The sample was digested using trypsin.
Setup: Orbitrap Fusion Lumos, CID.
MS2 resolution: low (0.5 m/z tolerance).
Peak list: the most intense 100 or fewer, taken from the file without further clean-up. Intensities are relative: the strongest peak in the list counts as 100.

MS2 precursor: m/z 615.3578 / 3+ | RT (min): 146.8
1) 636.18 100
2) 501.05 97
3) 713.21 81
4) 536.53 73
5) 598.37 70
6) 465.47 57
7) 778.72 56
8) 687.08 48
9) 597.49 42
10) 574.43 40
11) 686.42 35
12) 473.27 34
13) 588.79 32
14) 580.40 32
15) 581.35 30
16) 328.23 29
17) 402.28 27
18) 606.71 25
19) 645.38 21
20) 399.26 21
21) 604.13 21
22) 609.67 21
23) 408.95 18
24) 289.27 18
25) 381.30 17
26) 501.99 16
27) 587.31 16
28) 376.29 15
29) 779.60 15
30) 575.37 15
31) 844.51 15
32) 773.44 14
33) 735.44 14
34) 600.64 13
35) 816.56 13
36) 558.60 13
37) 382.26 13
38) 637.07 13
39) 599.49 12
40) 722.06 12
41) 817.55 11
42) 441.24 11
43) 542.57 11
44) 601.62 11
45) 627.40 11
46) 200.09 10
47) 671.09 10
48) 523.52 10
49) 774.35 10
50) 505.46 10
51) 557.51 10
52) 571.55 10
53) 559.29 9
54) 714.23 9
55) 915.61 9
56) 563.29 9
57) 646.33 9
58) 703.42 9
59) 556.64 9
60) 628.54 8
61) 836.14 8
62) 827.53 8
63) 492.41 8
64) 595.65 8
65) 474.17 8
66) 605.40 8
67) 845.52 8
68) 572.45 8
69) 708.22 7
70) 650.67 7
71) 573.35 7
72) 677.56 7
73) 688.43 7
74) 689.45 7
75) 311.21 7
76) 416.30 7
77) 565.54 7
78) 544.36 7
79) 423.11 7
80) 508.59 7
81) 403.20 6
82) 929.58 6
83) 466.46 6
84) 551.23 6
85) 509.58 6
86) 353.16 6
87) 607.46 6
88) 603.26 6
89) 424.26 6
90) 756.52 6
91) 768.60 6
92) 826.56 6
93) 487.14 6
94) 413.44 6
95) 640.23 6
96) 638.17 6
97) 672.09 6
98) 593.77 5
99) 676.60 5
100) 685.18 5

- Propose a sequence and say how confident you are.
  [+229.1629]-SMLAALIAAQATALNR (confidence 99%)

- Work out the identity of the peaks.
  y3 +LNR (402.28), y4 +A (473.27), y5 +T (574.43), y6 +A (645.38), y7 +Q (773.44), y8 +A (844.51), y9 +A (915.61), y11 2+ +LI (571.55), b5 (703.42), b6 +L (816.56), b7 +I (929.58), b8 2+ +A (501.05), b9 2+ +A (536.53), b10 2+ +Q (600.64), b11 2+ +A (636.18), b12 2+ +T (686.42), b13 2+ +A (722.06), b14 2+ +L (778.72), b13-H2O 2+ (713.21), y2 or a1 (289.27), parent-H2O 3+ (609.67), y3 isotope (403.20), y4 isotope (474.17), y5 isotope (575.37), y6 isotope (646.33), y8 isotope (845.52)

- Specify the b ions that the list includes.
  b5, b6, b7, b8, b9, b10, b11, b12, b13 and b14.

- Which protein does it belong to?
  Ribonucleoprotein PTB-binding 1 (RAVER1, Q8IY67), residues 305 to 320.

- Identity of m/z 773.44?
  Peak m/z 773.44 -> y7: the last 7 residues (QATALNR), charge 1+.

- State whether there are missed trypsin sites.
  The peptide contains none.